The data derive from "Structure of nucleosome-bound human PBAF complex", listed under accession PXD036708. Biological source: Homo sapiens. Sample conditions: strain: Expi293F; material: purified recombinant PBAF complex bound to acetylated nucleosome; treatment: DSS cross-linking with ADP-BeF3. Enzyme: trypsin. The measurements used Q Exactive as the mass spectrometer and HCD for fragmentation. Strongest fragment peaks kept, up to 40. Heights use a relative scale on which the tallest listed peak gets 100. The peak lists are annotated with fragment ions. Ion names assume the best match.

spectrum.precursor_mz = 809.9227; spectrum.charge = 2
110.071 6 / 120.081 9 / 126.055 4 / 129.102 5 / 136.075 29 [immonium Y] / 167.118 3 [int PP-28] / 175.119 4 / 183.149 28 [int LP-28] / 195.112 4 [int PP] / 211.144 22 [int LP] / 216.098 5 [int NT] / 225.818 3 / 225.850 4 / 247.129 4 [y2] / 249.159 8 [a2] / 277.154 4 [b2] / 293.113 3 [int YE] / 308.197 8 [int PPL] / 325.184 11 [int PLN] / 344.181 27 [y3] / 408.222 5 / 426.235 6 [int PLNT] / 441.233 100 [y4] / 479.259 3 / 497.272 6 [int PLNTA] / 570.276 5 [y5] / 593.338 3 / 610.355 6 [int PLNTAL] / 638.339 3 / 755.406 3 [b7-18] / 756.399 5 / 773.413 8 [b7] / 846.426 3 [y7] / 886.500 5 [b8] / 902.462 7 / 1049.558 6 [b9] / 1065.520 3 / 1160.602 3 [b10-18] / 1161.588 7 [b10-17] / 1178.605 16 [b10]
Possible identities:
* YLPLNTALYEPPLD | confident, 99%
Mods: none
Calculated monoisotopic mass: 1617.8290 Da
Intensity explained: 84%
Bond coverage: 7 of 13
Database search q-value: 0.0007
Protein: PHD finger protein 10 (PHF10, Q8WUB8)
Position in protein: 276-289
Species: Homo sapiens
Observed mass: 1617.831 Da
Cleavage: one end was not made by the enzyme
Order not fixed by the main ion series: Y1-L2, P3-A7, L13-D14